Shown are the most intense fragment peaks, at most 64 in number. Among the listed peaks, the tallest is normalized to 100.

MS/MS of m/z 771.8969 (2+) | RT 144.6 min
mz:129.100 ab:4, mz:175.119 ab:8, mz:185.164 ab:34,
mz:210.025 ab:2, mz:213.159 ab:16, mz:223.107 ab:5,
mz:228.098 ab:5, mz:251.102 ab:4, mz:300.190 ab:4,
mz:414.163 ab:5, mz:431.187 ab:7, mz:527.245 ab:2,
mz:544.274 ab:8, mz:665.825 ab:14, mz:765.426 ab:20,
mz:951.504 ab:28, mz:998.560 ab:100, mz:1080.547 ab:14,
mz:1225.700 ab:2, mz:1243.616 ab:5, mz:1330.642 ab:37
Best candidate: IVSYEWGEYIKR (possible) / IVSYEWGEYLKR (possible)
Leucine and isoleucine cannot be told apart here.
Fragment assignments for the first candidate:
mz:129.100 ab:4 assignment:unassigned, mz:175.119 ab:8 assignment:y_1, mz:185.164 ab:34 assignment:a_2,
mz:210.025 ab:2 assignment:unassigned, mz:213.159 ab:16 assignment:b_2, mz:223.107 ab:5 assignment:internal SY-CO,
mz:228.098 ab:5 assignment:unassigned, mz:251.102 ab:4 assignment:internal SY, mz:300.190 ab:4 assignment:b_3,
mz:414.163 ab:5 assignment:unassigned, mz:431.187 ab:7 assignment:unassigned, mz:527.245 ab:2 assignment:unassigned,
mz:544.274 ab:8 assignment:unassigned, mz:665.825 ab:14 assignment:y_10^2, mz:765.426 ab:20 assignment:y_6,
mz:951.504 ab:28 assignment:y_7, mz:998.560 ab:100 assignment:unassigned, mz:1080.547 ab:14 assignment:y_8,
mz:1225.700 ab:2 assignment:unassigned, mz:1243.616 ab:5 assignment:y_9, mz:1330.642 ab:37 assignment:y_10

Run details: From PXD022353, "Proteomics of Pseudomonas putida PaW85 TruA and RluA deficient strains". Source organism: Pseudomonas putida KT2440. Proteins were cut into peptides with trypsin. Recorded on LTQ Orbitrap XL.